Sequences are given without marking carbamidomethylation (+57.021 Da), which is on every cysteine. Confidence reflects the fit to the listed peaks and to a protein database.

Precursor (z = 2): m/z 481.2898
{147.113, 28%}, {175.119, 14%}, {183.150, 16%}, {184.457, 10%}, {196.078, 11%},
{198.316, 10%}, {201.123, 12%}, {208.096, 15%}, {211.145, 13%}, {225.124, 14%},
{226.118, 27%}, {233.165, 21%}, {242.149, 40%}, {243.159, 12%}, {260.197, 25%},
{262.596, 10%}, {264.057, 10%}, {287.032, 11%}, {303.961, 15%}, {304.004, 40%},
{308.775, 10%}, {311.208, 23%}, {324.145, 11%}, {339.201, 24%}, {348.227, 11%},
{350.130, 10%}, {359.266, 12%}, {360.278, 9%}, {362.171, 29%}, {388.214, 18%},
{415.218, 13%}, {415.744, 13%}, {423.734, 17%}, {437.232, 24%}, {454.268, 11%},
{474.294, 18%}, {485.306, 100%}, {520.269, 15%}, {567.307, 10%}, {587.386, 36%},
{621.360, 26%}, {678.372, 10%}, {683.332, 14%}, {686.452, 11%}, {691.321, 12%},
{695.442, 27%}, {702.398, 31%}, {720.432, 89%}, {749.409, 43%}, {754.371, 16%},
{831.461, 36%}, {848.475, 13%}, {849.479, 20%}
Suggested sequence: LQVFDVLK
Match confidence: 99%
Modifications: none; Molecular formula: C46H76N10O12; Monoisotopic mass: 960.5644 Da; Mass error: +0.7 ppm; Explained intensity: 31%; Backbone bonds with an ion: 7 of 7; Measured neutral mass: 960.565 Da; Residues the ladder does not order: none
Ion assignments:
ion	m/z
y6	720.432
b2	242.149
y7-NH3	831.461
int(VFD)	362.171
y1	147.113
y5	621.360
y2	260.197
y4	474.294
b2-NH3	225.124
y7-H2O²⁺	415.744
y7	848.475
y3	359.266
Another precursor seems to contribute: LWHLQAPLPAGIK [z=3] - b3 437.232, y5 485.306, b5 678.372, y7 695.442, b6 749.409

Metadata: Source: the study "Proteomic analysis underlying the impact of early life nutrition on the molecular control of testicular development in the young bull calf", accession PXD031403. The sample under study is from Bos taurus. Sample conditions: material: testes parenchyma. Digestion enzyme: trypsin. Instrument: Q Exactive (fragmentation by HCD).